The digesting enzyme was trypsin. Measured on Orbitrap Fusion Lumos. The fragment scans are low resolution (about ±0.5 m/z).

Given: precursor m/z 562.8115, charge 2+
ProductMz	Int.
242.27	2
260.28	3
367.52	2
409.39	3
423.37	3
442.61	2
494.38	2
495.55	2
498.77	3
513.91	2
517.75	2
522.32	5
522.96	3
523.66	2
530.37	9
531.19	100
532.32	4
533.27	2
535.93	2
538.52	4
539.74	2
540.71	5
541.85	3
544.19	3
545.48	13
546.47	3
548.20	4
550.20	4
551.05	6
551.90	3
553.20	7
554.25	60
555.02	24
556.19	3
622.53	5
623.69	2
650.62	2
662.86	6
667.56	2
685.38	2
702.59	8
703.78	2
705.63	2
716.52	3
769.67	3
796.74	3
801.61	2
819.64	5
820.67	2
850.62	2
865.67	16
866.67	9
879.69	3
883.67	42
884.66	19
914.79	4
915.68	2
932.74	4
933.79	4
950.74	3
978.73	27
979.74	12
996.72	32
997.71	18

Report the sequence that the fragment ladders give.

The precursor sits at m/z 562.8115 with charge 2+, so the neutral mass is 1123.608 Da.

The y series goes from the C-terminus, and its starting value is water plus a proton (19.018):
y 423.37: +404.35 = an open gap
y 622.53: +199.16 = a gap (could be A + K/Q, in either order)
y 769.67: +147.14 = tentatively F, or M(+15.99)
y 883.67: +114.00 = N
y 996.72: +113.05 = L/I
Between the last y ion and the whole peptide (MH+): 127.90 = K/Q

Starting from a proton (1.007), the b series reads from the N-terminus:
b 702.59: +701.58 = an open gap
b 865.67: +163.08 = Y
b 978.73: +113.06 = L/I
What is left from the last b ion to MH+ less water: 127.88 = K/Q

Reading, N- to C-terminus: (K/Q)LN(147.14 Da)(199.16 Da)YL(K/Q) (unresolved stretches are given as masses). Read L as L or I.

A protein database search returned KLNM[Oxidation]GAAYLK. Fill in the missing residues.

147.14 Da is M[Oxidation], whose residues add up to 147.035.
199.16 Da is GAA, whose residues add up to 199.096.
Whole peptide: calculated 1123.606 Da, measured 1123.608.

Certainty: near certain, 99%
Ion assignments:
- parent-H2O++, 554.25
- y8+, 883.67
- y9+, 996.72
- b9+, 978.73
- y8+ M+1, 884.66
- y9+ M+1, 997.71
- b8+, 865.67
- b9+ M+1, 979.74
- b8+ M+1, 866.67
- b7+, 702.59
- y6+, 622.53
- y3+, 423.37
- a9+, 950.74
- y7+, 769.67
- b7+ M+1, 703.78
- y6+ M+1, 623.69